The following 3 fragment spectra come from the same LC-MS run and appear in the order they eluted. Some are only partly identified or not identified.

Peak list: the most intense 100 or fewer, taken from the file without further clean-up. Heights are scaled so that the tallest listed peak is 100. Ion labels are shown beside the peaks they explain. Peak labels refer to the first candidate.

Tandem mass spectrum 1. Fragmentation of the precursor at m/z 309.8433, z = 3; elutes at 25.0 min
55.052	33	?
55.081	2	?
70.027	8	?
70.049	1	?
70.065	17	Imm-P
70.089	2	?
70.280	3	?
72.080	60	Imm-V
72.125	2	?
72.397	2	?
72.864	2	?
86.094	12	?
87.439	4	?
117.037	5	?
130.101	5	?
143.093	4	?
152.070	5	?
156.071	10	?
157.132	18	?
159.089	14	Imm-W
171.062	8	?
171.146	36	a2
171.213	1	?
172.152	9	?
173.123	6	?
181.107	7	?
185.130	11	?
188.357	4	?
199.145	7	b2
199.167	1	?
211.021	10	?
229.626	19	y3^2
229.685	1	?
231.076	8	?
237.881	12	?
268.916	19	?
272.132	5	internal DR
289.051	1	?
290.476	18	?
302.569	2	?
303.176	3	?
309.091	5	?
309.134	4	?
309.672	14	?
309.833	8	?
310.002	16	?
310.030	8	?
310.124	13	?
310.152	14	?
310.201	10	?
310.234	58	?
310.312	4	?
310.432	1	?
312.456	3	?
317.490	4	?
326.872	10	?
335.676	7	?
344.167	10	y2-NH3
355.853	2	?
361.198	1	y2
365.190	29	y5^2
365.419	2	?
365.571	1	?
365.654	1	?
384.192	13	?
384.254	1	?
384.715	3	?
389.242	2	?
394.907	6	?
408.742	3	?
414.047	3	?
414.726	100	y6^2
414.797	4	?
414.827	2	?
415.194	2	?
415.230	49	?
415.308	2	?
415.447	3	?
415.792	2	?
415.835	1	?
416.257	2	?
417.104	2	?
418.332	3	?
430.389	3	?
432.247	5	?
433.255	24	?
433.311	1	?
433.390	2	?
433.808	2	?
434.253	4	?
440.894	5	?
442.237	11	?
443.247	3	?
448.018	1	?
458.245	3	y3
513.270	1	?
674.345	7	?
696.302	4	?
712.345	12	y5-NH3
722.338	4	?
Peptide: VVDRPWR
Probability correct: 60%
Precursor neutral mass: 926.508 Da

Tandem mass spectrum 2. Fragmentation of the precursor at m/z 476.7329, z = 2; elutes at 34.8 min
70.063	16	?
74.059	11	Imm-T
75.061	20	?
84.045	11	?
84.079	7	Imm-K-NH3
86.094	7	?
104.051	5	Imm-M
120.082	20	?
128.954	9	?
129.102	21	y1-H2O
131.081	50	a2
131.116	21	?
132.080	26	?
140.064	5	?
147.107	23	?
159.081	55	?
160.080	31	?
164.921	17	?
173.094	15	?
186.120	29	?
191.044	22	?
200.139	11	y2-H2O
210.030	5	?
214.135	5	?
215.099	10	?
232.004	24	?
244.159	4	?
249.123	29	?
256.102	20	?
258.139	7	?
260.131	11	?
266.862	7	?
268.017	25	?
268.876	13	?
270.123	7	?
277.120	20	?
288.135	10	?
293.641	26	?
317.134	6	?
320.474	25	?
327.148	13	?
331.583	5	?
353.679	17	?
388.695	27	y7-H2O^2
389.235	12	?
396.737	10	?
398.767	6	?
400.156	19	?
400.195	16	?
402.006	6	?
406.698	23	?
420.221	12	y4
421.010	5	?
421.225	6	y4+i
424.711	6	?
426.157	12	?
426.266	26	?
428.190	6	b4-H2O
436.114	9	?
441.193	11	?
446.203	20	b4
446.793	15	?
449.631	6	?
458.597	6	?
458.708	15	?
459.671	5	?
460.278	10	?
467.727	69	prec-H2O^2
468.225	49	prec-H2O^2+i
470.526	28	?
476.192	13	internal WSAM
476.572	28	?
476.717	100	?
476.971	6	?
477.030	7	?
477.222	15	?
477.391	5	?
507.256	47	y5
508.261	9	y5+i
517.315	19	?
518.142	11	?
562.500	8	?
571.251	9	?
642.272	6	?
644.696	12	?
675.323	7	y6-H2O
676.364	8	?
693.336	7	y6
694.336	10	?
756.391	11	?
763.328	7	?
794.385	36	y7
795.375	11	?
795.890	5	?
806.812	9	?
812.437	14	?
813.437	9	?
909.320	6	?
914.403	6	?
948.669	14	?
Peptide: SATWSAMAK
Probability correct: 98%
Mods: none
Formula: C41H65N11O13S
Backbone bonds with an ion: 4 of 8
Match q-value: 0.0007
Precursor neutral mass: 951.451 Da

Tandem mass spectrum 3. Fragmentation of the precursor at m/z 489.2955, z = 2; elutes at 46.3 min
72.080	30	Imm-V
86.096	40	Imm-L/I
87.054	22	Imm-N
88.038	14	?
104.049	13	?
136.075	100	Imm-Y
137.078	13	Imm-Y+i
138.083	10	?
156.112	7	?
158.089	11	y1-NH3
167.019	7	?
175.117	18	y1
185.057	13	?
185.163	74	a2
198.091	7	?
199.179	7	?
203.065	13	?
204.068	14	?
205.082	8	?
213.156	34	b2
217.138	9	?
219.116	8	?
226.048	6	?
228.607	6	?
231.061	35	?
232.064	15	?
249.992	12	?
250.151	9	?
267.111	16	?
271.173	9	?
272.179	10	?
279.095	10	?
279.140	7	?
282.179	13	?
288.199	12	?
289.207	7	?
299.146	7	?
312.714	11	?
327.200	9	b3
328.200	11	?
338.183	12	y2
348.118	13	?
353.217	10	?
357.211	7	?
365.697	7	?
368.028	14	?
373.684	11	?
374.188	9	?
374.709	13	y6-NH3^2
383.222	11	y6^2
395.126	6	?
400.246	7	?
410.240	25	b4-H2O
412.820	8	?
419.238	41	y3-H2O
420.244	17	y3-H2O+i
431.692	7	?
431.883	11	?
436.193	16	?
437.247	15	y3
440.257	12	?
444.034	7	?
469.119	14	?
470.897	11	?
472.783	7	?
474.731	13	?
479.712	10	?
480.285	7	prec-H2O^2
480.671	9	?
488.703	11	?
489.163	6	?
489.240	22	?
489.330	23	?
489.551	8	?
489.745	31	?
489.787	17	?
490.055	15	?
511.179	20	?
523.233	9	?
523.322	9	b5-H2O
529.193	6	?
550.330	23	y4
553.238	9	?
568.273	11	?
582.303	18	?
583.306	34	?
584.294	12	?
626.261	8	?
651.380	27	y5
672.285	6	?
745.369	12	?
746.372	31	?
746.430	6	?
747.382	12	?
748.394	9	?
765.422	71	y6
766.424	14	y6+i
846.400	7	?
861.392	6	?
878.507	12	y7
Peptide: VLNTIVYR
Probability correct: 99%
Mods: none
Formula: C45H76N12O12
Backbone bonds with an ion: 7 of 7
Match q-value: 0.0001
Precursor neutral mass: 976.576 Da

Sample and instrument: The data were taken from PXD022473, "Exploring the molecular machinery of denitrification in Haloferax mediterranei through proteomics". The analysed material came from Haloferax mediterranei ATCC 33500. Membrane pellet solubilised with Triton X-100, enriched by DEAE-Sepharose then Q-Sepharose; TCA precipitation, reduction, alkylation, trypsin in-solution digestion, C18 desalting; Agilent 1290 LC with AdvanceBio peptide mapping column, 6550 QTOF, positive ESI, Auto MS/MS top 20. Conditions of this sample: strain: R-4 (ATCC 33500); material: membrane fraction (detergent micelles); genotype: wild type; treatment: anaerobic with 50 mM nitrate (denitrifying); time: 6 days anaerobic incubation; medium: 20% salt water with 0.5% yeast extract; extract: Triton X-100 solubilised membrane proteins; method: reversed-phase peptide LC, positive ESI QTOF, Auto MS/MS. Digestion protease: trypsin. Fragmentation: CID.